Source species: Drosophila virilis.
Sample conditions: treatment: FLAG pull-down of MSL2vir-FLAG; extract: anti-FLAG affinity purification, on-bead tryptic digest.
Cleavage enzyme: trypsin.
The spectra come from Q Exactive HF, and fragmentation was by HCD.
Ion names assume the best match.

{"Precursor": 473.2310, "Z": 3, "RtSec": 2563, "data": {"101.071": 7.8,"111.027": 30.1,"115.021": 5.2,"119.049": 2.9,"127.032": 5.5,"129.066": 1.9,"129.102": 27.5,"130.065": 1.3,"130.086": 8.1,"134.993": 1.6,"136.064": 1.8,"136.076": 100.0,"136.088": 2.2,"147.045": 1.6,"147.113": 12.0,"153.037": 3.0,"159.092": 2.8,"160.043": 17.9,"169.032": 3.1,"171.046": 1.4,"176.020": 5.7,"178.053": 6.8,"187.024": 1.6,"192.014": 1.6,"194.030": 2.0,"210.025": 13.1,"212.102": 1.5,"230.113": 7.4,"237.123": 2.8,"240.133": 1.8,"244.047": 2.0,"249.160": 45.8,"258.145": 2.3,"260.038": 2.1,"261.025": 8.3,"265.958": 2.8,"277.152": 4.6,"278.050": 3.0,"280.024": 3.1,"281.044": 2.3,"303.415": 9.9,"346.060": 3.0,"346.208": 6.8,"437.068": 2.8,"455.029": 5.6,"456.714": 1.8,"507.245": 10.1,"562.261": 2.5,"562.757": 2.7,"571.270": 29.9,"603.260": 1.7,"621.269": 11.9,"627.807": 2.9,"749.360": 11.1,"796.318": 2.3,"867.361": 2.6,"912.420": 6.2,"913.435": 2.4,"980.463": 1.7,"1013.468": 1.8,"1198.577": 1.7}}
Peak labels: 101.071 immonium Q; 129.066 int GA; 129.102 y1-H2O; 130.086 y1-NH3; 136.076 immonium Y; 147.113 y1; 212.102 int GAT-H2O; 230.113 int GAT; 249.160 a2; 258.145 y2-NH3; 277.152 b2; 346.208 y3; 456.714 y7++; 507.245 y8++; 562.261 y10-H2O++; 562.757 y10-NH3++; 571.270 y10++; 603.260 y5-H2O; 621.269 y5; 627.807 y11++; 749.360 y6; 912.420 y7; 1013.468 y8
Likeliest peptide: YIGATYKC[Carbamidomethyl]DAQK
Confidence in the match: 99%
Alternatives: none found
Mods: carbamidomethylation on C8 | Calculated mass: 1416.6708 Da | Precursor mass error: +0.3 ppm | Intensity explained: 64% | Bonds covered: 8 of 11 | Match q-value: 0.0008 | Observed mass: 1416.671 Da | Order not fixed by the main ion series: G3-A4, C8-D9, A10-Q11